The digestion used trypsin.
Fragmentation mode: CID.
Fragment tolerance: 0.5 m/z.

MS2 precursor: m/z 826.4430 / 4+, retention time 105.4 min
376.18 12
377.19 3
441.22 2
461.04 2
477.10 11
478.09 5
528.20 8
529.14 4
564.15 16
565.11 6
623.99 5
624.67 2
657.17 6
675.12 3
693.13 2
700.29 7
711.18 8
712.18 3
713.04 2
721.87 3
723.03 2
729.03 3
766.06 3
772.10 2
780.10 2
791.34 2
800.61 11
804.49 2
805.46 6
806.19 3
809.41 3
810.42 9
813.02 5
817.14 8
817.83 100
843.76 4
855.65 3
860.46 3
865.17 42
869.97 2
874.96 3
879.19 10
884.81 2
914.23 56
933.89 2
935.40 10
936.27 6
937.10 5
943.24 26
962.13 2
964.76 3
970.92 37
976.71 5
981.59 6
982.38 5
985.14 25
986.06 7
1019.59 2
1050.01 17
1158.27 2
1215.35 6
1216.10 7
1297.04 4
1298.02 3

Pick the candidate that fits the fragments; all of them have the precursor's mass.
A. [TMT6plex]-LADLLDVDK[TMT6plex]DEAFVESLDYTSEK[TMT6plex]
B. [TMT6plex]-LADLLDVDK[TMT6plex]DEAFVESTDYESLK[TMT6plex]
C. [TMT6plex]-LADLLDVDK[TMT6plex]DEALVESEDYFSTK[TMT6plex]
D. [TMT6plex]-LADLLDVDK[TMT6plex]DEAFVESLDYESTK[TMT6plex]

Answer: C
Matching b and y ions: 8 for A, 7 for B, 15 for C and 10 for D.

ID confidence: 99%
Ion assignments:
| m/z | ion |
|---|---|
| 985.14 | b14^2 |
| 1050.01 | b15^2 |
| 564.15 | y3 |
| 376.18 | y1 |
| 800.61 | y12-H2O^2 or y12-NH3^2 |
| 477.10 | y2 |
| 935.40 | b13^2 |
| 879.19 | b12^2 |
| 711.18 | y4 |
| 565.11 | y3 isotope |
| 809.41 | y12^2 |
| 712.18 | y4 isotope |
| 377.19 | y1 isotope |